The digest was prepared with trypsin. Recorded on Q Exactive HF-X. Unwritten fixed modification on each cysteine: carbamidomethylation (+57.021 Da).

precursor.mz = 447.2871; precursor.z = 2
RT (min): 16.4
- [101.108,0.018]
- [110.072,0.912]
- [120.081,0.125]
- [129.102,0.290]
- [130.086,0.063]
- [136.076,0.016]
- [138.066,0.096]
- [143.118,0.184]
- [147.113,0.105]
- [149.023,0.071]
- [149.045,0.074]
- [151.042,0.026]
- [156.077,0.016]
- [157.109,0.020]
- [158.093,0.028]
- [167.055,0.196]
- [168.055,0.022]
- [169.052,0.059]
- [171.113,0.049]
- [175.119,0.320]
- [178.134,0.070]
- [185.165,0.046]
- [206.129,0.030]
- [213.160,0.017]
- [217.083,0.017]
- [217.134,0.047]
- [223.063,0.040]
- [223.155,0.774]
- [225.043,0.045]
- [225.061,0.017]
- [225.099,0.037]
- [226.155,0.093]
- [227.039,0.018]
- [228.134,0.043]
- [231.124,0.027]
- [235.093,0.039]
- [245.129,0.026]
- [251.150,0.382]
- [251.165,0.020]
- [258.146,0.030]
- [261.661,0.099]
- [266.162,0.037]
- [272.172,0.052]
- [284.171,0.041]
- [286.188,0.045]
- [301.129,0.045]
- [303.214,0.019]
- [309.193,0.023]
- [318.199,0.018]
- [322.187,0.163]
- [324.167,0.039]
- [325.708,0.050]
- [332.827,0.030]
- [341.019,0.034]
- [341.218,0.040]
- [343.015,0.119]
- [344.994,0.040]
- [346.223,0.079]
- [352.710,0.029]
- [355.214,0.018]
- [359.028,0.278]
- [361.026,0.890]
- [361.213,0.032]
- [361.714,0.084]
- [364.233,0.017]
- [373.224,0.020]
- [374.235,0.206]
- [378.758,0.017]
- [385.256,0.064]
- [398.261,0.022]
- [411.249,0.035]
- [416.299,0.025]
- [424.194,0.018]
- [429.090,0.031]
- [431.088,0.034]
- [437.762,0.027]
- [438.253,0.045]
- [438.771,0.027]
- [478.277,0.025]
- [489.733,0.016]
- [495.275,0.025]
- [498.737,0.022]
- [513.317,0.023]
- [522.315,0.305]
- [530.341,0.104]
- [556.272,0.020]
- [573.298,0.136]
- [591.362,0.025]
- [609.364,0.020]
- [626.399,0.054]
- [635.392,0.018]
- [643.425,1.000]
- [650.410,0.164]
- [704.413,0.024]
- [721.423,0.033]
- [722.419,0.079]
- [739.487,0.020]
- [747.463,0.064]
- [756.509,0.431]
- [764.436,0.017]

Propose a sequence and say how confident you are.
HILNIKR, probability 0.99

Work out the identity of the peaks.
y5 = 643.43, imm. H = 110.07, a2 = 223.16, y6 = 756.51, b2 = 251.15, y1 = 175.12, y4 = 530.34, b3-H2O = 346.22, y5-NH3 = 626.40, y2-NH3 = 286.19, LN internal = 228.13, ILN internal = 341.22, y1-NH3 = 158.09, parent-NH3 2+ = 438.77, b4 = 478.28, b5 = 591.36, y3 = 416.30, y4-NH3 = 513.32, y1-H2O = 157.11, y6-NH3 = 739.49, y2 = 303.21, imm. K = 101.11, b3 = 364.23, y6 2+ = 378.76

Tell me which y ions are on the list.
y1, y2, y3, y4, y5 and y6.

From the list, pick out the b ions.
b2, b3, b4 and b5.